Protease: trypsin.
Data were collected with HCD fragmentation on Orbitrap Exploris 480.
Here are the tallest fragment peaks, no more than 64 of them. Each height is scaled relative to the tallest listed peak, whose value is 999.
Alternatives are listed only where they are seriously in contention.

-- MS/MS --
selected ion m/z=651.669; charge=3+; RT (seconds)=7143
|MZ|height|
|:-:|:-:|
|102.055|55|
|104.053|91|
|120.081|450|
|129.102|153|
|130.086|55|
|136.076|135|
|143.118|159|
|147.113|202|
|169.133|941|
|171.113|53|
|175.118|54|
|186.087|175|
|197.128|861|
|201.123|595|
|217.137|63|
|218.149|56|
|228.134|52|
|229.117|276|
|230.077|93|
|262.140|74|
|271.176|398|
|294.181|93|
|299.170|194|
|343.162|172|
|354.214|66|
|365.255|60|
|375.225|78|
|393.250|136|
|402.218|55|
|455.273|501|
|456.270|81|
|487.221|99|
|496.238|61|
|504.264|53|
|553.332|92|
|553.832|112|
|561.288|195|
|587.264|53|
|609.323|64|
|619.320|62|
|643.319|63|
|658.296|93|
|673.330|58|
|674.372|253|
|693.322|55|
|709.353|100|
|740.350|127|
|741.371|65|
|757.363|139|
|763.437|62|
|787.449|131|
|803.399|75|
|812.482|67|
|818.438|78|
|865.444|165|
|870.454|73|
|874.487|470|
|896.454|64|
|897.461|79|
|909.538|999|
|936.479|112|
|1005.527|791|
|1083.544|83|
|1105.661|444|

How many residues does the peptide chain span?
The peptide has 18 residues.

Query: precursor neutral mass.
1951.985 Da, obtained as 3 × (m/z − 1.00728).

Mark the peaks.
147.113 (y1) | 262.140 (y2) | 375.225 (y3) | 709.353 (y6) | 865.444 (y8) | 936.479 (y9) | 1083.544 (y10) | 587.264 (b5) | 658.296 (b6) | 757.363 (b7) | 870.454 (b8) | 129.102 (y1-H2O) | 130.086 (y1-NH3) | 740.350 (b7-NH3) | 102.055 (E immonium) | 120.081 (F immonium) | 136.076 (Y immonium)

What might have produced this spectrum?
TEEQVAVIFAGVNGYLDK 0.99

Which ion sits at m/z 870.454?
You are looking at b8 at m/z 870.454, which corresponds to the first 8 residues (TEEQVAVI), charge 1+.

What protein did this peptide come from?
ATP synthase subunit alpha (atpA, Q1MAZ0, Rhizobium johnstonii), residues 438 to 455 (other genes whose proteins hold it: 1).